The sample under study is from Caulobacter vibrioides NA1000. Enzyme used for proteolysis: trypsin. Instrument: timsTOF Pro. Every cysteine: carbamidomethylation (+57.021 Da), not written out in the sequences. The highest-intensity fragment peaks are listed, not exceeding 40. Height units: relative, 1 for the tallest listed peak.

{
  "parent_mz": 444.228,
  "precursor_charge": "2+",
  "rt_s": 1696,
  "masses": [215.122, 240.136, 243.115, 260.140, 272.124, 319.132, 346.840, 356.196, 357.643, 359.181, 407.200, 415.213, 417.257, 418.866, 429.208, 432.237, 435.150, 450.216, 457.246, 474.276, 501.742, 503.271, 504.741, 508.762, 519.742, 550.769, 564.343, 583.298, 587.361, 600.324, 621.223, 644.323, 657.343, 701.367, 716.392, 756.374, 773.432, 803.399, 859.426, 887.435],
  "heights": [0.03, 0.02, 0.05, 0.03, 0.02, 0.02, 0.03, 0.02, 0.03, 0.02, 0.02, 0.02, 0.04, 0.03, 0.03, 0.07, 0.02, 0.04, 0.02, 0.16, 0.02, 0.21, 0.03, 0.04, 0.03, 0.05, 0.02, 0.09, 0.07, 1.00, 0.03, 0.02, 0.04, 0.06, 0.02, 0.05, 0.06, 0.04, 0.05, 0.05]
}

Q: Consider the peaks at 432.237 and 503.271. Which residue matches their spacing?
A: The spacing of 71.034 matches alanine (A), whose residue mass is 71.037.

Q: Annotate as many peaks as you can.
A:
432.24  y3
503.27  y4
600.32  y5
701.37  y6
415.21  y3-NH3
583.30  y5-NH3
260.14  a2
240.14  internal PAA

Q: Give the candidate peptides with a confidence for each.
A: WTPAAWR
Probability correct: 0.98

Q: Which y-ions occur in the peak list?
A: y3, y4, y5 and y6.

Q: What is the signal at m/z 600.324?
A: The peak at m/z 600.324 is the ion y5, which here means the last 5 residues (PAAWR), charge 1+.